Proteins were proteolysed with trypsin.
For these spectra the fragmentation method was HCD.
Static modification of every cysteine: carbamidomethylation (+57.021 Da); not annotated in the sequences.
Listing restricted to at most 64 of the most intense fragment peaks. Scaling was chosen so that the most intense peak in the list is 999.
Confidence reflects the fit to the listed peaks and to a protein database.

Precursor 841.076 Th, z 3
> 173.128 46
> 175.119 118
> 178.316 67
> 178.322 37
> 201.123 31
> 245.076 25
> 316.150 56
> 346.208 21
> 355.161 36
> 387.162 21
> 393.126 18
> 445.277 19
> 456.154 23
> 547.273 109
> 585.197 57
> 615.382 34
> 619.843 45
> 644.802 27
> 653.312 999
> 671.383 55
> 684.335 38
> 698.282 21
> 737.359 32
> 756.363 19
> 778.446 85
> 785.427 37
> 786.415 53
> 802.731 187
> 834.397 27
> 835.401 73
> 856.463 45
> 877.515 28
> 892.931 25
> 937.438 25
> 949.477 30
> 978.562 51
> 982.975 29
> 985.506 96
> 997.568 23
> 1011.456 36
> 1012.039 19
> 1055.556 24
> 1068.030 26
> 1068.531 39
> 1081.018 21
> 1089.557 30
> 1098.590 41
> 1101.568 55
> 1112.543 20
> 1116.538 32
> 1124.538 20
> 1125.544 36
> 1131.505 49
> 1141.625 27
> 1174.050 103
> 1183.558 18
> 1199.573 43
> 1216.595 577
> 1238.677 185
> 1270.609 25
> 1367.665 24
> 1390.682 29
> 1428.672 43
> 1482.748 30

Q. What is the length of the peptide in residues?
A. Length: 23 residues.

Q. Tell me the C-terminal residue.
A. Residue: arginine (R).

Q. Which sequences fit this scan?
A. DRDGLAQVVFDPDRAESFAAADR
Confidence in the match: very strong

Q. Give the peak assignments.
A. 175.119 -> y(1), 737.359 -> y(7), 937.438 -> y(9), 547.273 -> y(10)++, 653.312 -> y(12)++, 982.975 -> y(18)++, 1068.030 -> y(20)++, 1125.544 -> y(21)++, 802.731 -> y(22)+++, 387.162 -> b(3), 756.363 -> b(7), 1101.568 -> b(10), 1216.595 -> b(11), 1428.672 -> b(13), 892.931 -> b(16)++, 1081.018 -> b(20)++, 1116.538 -> b(21)++, 1174.050 -> b(22)++, 644.802 -> y(12)-NH3++, 1199.573 -> b(11)-NH3, 835.401 -> parent-NH3+++, 1068.531 -> y(20)++ M+1